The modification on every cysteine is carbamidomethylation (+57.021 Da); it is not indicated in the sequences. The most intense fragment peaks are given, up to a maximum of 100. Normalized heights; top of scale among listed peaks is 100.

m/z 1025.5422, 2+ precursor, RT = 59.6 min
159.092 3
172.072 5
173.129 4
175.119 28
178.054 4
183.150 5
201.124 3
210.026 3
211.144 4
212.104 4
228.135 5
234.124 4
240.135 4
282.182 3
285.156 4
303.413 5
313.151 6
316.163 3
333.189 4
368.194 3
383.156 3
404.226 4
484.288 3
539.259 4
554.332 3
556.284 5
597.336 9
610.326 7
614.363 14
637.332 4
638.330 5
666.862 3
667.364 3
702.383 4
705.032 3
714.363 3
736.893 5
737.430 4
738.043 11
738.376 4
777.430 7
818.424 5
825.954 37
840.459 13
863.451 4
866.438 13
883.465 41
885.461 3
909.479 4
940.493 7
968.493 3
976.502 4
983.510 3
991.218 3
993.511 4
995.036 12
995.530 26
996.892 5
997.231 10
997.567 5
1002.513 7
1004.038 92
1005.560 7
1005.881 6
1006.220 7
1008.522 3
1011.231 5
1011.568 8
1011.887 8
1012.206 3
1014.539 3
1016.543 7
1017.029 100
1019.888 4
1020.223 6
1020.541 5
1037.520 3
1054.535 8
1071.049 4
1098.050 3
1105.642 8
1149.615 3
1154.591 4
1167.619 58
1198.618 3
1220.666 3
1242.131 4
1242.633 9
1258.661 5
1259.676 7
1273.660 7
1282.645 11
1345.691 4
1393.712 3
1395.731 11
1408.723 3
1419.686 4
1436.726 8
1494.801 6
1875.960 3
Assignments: 175.119 (y1); 333.189 (y3); 404.226 (y4); 614.363 (y6); 777.430 (y7); 940.493 (y8); 1054.535 (y9); 1167.619 (y10); 1282.645 (y11); 1395.731 (y12); 1494.801 (y13); 825.954 (y14++); 172.072 (b1); 285.156 (b2); 556.284 (b4); 883.465 (b7); 1273.660 (b10); 637.332 (b10++); 1436.726 (b11); 1875.960 (b16); 316.163 (y3-NH3); 597.336 (y6-NH3); 1149.615 (y10-H2O); 383.156 (b3-NH3); 539.259 (b4-NH3); 638.330 (b5-NH3); 866.438 (b7-NH3); 1419.686 (b11-NH3); 1408.723 (a11); 1016.543 (precursor-H2O++); 1017.029 (precursor-NH3++); 183.150 (int. PI-CO); 211.144 (int. PI); 228.135 (int. LN); 282.182 (int. PIA); 484.288 (int. LDRV)
Shortlist:
- (+43.01)-QLDRVIDLNYYPIASAR | 0.80
- other | 0.20

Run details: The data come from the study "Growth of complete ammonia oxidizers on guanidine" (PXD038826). The sample derives from Candidatus Nitrospira inopinata. Protease: trypsin. Acquisition details: instrument Q Exactive HF, fragmentation HCD.